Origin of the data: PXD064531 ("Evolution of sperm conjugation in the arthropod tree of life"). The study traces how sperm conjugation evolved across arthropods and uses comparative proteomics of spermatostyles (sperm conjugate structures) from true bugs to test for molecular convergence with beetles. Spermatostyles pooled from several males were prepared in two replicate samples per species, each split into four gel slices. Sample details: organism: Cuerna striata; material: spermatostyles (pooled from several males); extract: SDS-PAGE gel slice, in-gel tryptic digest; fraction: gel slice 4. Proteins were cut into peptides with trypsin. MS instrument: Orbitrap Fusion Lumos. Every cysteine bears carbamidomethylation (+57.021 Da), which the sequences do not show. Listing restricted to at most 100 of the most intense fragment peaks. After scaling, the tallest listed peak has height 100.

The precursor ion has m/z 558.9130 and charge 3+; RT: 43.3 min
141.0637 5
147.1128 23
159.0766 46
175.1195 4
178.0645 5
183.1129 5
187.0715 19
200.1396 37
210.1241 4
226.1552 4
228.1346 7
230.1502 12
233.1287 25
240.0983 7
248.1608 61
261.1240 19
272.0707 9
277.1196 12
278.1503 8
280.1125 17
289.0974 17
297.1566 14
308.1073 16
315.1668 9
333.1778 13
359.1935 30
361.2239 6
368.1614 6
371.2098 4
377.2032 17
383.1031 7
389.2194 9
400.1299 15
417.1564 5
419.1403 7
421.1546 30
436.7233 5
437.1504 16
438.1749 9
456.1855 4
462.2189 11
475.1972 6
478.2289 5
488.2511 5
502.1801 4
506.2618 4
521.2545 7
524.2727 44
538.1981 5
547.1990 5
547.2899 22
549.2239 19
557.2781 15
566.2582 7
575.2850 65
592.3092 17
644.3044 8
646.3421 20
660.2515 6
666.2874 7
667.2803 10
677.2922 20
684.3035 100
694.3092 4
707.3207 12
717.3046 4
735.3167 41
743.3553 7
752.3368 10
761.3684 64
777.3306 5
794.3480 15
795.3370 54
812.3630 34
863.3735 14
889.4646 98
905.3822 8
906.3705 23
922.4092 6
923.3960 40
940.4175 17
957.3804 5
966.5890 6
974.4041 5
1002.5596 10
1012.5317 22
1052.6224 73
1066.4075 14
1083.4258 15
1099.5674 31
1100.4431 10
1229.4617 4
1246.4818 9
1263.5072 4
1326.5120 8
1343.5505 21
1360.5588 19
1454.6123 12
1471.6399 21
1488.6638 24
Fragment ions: y1 +K (147.1128); y2 +T (248.1608); y3 +E (377.2032); y4 +F (524.2727); y5 +C (684.3035); y6 +Q (812.3630); y7 +Q (940.4175); y8 +C (1100.4431); y9 +Y (1263.5072); y10 +P (1360.5588); y11 +K (1488.6638); b2 +DA (187.0715); b3 +K (315.1668); b5 +PY (575.2850); b6 +C (735.3167); b6^2+ (368.1614); b7 +Q (863.3735); y2-H2O (230.1502); y3-H2O (359.1935); y4-H2O (506.2618); y5-H2O (666.2874); y5-NH3 (667.2803); y6-H2O (794.3480); y6-NH3 (795.3370); y7-H2O (922.4092); y7-NH3 (923.3960); y8-NH3 (1083.4258); y9-NH3 (1246.4818); y10-NH3 (1343.5505); y11-NH3 (1471.6399); b3-H2O (297.1566); b5-H2O (557.2781); b6-H2O (717.3046); b8-NH3 (974.4041); a2 (159.0766); a5 (547.2899); a6 (707.3207); internal AK (200.1396); internal KP (226.1552); internal PY-CO (233.1287); internal PY (261.1240); internal FE (277.1196); internal CF-CO (280.1125); internal CQ (289.0974); internal CF (308.1073); internal KPY (389.2194); internal CQQ (417.1564); internal CFE-H2O (419.1403); internal PYC (421.1546); internal CFE (437.1504); internal CFET (538.1981)
Rank 1: DAKPYCQQCFETK
Probability: 0.99
PTMs: only the fixed ones; Monoisotopic mass: 1673.7178 Da; Precursor mass error: -0.4 ppm; Stretches of unproven order: D1-A2
Probable co-eluting peptide: NLKDAIEGEK (2+, m/z 558.80): b2 (228.1346); y3 (333.1778); y4 (462.2189); y6 (646.3421); y7 (761.3684); y8 (889.4646)